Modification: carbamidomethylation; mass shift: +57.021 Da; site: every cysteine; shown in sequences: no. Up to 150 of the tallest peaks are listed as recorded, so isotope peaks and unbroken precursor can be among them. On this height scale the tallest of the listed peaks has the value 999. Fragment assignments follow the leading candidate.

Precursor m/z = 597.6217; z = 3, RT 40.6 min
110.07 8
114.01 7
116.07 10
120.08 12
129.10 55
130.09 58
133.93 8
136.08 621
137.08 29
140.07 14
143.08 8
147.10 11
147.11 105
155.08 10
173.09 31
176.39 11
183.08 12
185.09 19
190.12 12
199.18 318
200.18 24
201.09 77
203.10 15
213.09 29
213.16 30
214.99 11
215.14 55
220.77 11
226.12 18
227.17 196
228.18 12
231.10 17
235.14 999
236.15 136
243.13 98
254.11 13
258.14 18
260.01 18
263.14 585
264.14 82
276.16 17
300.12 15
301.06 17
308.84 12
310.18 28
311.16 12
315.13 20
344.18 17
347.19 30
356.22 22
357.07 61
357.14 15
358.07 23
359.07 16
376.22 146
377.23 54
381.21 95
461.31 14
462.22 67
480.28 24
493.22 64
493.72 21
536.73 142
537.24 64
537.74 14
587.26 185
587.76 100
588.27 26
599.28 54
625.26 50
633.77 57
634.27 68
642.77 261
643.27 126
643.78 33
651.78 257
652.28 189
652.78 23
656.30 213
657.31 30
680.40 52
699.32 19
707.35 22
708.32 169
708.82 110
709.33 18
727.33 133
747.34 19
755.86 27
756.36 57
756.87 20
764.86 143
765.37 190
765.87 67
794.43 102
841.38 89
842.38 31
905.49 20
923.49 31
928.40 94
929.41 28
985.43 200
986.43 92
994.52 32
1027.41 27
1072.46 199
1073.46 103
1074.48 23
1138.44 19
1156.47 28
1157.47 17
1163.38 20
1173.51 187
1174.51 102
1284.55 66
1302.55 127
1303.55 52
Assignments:
110.07	immonium H
129.10	y1-H2O
130.09	y1-NH3
136.08	immonium Y
137.08	immonium Y iso1
147.11	y1
173.09	int(AE-CO)
183.08	int(AE-H2O)
199.18	int(LI-CO)
200.18	int(LI-CO) iso1
201.09	int(AE)
203.10	int(ET-CO)
213.09	int(ET-H2O)
213.16	int(VL)
215.14	int(IE-CO)
227.17	int(LI)
228.18	int(LI) iso1
231.10	int(ET)
235.14	a2
236.15	a2 iso1
243.13	int(IE)
258.14	y2-H2O
263.14	b2
264.14	b2 iso1
276.16	y2
344.18	int(IET)
347.19	y3
356.22	int(LIE)
376.22	b3
377.23	b3 iso1
462.22	y4
493.22	y10²⁺
493.72	y10²⁺ iso1
536.73	y11²⁺
537.24	y11²⁺ iso1
537.74	y11²⁺ iso2
587.26	y12²⁺
587.76	y12²⁺ iso1
588.27	y12²⁺ iso2
599.28	y5
642.77	y13-H2O²⁺
643.27	y13-H2O²⁺ iso1
643.78	y13-H2O²⁺ iso2
651.78	y13²⁺
652.28	y13²⁺ iso1
652.78	y13²⁺ iso2
656.30	y6
657.31	y6 iso1
699.32	y14-H2O²⁺
708.32	y14²⁺
708.82	y14²⁺ iso1
727.33	y7
755.86	y15-H2O²⁺
764.86	y15²⁺
765.37	y15²⁺ iso1
765.87	y15²⁺ iso2
841.38	y8
928.40	y9
929.41	y9 iso1
985.43	y10
986.43	y10 iso1
1072.46	y11
1073.46	y11 iso1
1074.48	y11 iso2
1173.51	y12
1174.51	y12 iso1
1302.55	y13
1303.55	y13 iso1
Sequence: YVLIETSGSNAGHDAEK
Posterior probability: 99%
Competing matches: nothing close
PTMs: none
Chemical formula: C76H119N21O29
Theoretical neutral mass: 1789.8483 Da
Protein match: D-2-hydroxyglutarate dehydrogenase, mitochondrial (D2HGDH, Q8N465)
Organism: Homo sapiens
Order not fixed by the main ion series: Y1-V2

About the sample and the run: Sample species: Homo sapiens. MS2 fragmentation method: HCD.